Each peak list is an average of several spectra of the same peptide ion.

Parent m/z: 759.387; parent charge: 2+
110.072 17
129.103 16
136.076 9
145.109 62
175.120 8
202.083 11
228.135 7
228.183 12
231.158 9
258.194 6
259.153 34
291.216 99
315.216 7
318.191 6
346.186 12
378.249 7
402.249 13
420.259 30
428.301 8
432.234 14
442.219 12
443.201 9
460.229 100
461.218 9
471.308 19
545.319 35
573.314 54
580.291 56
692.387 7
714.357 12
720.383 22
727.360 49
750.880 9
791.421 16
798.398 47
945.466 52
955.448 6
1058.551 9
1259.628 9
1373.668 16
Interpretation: [iTRAQ4plex]-NSNIFAFC[Carbamidomethyl]EK[iTRAQ4plex] [0.99]
Modified residues: an iTRAQ 4-plex tag on the N-terminus, carbamidomethylation on C8 and an iTRAQ 4-plex tag on K10
Chemical formula: C62[13C]6H104N16[15N]2O19S
Calculated mass: 1516.7588 Da
Bonds covered: 9 of 9
Explained peaks: y1+ (291.216), y2+ (420.259), y3+ (580.291), y4+ (727.360), y5+ (798.398), y6+ (945.466), y7+ (1058.551), y9+ (1259.628), b1+ (259.153), b2+ (346.186), b3+ (460.229), b4+ (573.314), b5+ (720.383), b6+ (791.421), y2-H2O+ (402.249), b3-H2O+ (442.219), b3-NH3+ (443.201), a1+ (231.158), a2+ (318.191), a3+ (432.234), a4+ (545.319), a5+ (692.387), precursor-NH3++ (750.880), int. SN (202.083), int. NI (228.135), whole tag (145.109)

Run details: Derived from Plasmodium falciparum. The peptide ions were fragmented by HCD.